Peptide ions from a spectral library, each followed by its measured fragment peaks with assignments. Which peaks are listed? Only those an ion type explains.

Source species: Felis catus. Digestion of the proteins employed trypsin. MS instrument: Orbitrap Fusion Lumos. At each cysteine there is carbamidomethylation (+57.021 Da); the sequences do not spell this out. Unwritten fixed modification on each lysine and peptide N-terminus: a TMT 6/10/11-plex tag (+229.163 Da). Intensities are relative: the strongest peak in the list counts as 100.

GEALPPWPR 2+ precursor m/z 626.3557
102.055   7 imm E
175.118   19 y1+
230.169   85 intact tag
255.145   26 y2-NH3+
272.171   12 y2+
416.233   13 b2+
458.254   11 y3+
487.273   20 b3+
555.307   8 y4+
572.359   11 a4+
600.354   100 b4+
635.330   9 y5-NH3+
652.353   17 y5+
697.409   12 b5+
836.472   12 y7+
980.536   16 b7+
Confidence in the match: confident